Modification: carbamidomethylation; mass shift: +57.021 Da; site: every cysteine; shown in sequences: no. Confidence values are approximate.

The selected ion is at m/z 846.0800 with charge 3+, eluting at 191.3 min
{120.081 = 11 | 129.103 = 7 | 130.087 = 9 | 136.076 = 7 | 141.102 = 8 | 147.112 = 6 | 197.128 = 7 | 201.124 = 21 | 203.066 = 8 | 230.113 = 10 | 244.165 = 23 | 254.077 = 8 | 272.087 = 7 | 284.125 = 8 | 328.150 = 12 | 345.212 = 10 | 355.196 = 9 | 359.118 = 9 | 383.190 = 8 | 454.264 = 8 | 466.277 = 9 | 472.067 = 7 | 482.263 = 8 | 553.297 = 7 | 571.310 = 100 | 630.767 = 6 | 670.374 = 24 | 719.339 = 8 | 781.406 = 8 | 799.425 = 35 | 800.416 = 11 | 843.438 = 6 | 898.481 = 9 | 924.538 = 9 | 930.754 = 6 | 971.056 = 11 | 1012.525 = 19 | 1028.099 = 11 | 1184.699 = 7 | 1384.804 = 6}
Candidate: DSSSMMQTLLTVTQNVEVPETPK selected as M+1
Confidence: 80%
Not ruled out: DSSSMMQ[Deamidated]TLLTVTQNVEVPETPK, probability 5%; anything else, probability 15%
Protein: Melanoma-associated antigen D2 (MAGED2, Q9UNF1); Taxon: Homo sapiens; Measured neutral mass: 2535.218 Da (M+1 peak)
Marked peaks (first sequence): 129.103 y1-H2O | 130.087 y1-NH3 | 147.112 y1 | 197.128 int VP | 201.124 int TV | 203.066 b2 | 230.113 int QT | 244.165 y2 | 272.087 b3-H2O | 328.150 int PET | 345.212 y3 | 359.118 b4-H2O | 553.297 y5-H2O | 571.310 y5 | 670.374 y6 | 781.406 y7-H2O | 799.425 y7 | 898.481 y8 | 1012.525 y9

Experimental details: The sample originates from Homo sapiens. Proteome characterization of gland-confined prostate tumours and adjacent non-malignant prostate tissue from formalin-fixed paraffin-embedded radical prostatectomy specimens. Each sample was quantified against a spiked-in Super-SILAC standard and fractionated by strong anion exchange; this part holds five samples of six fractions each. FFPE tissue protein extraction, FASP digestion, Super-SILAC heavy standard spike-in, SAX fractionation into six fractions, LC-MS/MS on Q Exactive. The sample: material: prostate tissue, formalin-fixed paraffin-embedded; method: Super-SILAC spike-in standard, SAX fractionation, Q Exactive; extract: whole cell protein extract, FASP digest. The protease here was trypsin. Which fragmentation method? HCD.